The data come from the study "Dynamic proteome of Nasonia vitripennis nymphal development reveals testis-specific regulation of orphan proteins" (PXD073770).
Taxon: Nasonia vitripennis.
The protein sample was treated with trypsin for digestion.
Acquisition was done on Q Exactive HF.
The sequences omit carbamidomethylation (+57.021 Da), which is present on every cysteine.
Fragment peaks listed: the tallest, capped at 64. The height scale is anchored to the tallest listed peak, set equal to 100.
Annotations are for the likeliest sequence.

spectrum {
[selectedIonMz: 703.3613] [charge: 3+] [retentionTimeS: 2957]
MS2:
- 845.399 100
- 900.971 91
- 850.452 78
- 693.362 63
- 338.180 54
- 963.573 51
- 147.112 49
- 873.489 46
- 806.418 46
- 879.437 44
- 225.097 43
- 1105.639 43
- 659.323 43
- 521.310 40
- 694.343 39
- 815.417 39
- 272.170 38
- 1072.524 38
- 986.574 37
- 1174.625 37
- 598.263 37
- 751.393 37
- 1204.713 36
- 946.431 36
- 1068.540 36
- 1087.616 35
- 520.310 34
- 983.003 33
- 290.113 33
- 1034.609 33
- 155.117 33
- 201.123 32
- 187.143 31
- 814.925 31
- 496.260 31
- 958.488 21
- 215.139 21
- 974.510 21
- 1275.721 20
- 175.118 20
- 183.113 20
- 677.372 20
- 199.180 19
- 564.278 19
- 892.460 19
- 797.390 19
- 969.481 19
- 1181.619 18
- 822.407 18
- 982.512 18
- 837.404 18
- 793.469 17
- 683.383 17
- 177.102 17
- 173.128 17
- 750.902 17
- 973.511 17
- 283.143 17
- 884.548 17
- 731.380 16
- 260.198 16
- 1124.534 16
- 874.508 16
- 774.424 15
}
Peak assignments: y1 = 147.11 | y6 = 774.42 | y7 = 873.49 | y8 = 986.57 | y9 = 1087.62 | y11²⁺ = 677.37 | y12²⁺ = 750.90 | y13²⁺ = 814.93 | y14²⁺ = 850.45 | y15²⁺ = 900.97 | y16²⁺ = 982.51 | y13-NH3²⁺ = 806.42 | y16-H2O²⁺ = 973.51 | b3-H2O = 290.11 | b16-H2O²⁺ = 892.46
Peptide call: GSYTAQFEHTIVLRPTCK
ID confidence: confident
Calculated mass: 2107.0521 Da
Mass error: +4.7 ppm
Share of listed intensity explained: 27%
Neutral mass: 2107.062 Da
Order not fixed by the main ion series: G1-S2, E8-H9, L13-C17